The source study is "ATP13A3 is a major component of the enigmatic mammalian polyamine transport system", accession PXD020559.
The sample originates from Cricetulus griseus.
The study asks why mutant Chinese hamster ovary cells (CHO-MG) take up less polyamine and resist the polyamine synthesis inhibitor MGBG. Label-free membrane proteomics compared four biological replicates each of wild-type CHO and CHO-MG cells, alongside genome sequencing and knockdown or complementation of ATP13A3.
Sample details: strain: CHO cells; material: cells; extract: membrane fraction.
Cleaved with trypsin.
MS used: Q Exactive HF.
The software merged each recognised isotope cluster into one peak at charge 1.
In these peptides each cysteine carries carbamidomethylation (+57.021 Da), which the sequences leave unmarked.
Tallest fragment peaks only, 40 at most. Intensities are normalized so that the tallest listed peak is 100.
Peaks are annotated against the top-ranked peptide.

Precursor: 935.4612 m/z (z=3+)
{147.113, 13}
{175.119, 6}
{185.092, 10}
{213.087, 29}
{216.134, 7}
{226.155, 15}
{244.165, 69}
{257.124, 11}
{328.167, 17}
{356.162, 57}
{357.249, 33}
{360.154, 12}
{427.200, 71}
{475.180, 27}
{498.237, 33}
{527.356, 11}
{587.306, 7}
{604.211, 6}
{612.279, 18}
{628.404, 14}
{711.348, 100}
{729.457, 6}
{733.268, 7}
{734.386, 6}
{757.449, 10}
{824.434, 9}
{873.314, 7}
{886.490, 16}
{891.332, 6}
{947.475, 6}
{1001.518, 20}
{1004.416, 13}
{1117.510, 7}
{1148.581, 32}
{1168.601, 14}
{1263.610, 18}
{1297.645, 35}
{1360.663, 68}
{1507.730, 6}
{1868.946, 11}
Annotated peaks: 147.113 y1, 185.092 internal PD-CO, 213.087 internal PD, 216.134 internal SK, 226.155 y2-H2O, 244.165 y2, 257.124 internal AAN, 328.167 a3, 356.162 b3, 357.249 y3, 360.154 internal FPD, 427.200 b4, 475.180 internal PDFD, 498.237 b5, 527.356 y5, 612.279 b6, 628.404 y6, 711.348 b7, 733.268 internal PDFDEE, 757.449 y7, 824.434 b8, 886.490 y8, 1001.518 y9, 1148.581 y10, 1168.601 b11, 1263.610 y11, 1297.645 b12, 1360.663 y12, 1507.730 y13
Interpretation: [Gln->pyro-Glu]-QMIAANVLSKEEFPDFDEETGILPK 0.99
PTMs: cyclisation to pyroglutamate on the N-terminus
Molecular formula: C126H194N28O42S
Calculated monoisotopic mass: 2803.3626 Da
Precursor error: -0.3 ppm
Explained intensity: 91%